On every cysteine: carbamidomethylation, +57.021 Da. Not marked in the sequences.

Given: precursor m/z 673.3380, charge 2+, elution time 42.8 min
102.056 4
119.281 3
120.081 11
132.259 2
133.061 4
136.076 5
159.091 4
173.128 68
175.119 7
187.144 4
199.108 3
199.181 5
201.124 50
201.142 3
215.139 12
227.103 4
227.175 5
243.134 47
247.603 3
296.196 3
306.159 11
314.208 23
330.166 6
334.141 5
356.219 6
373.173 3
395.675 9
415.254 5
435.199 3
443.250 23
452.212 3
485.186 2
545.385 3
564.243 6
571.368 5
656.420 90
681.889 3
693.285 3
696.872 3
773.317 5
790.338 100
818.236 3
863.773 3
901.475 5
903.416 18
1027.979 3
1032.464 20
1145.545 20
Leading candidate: SILEIPEEEMR (firm)
Mods: none; Precursor mass error: +1.4 ppm; Matched intensity: 73%; Bond coverage: 9 of 10; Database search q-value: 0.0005
Fragment matches:
imm(E) 102.056
a2 173.128
y1 175.119
internal-PE-CO 199.108
internal-IL-CO 199.181
b2 201.124
internal-LE-CO 215.139
internal-PE 227.103
internal-IL 227.175
internal-LE 243.134
b3-H2O 296.196
y2 306.159
b3 314.208
internal-ILE 356.219
y6++ 395.675
a4 415.254
y3 435.199
b4 443.250
y7++ 452.212
internal-PEEE 485.186
y4 564.243
y5 693.285
y6-NH3 773.317
y6 790.338
y7 903.416
y8 1032.464
y9 1145.545

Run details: For digestion, trypsin was used. MS2 spectra: HCD, acquired on Q Exactive HF.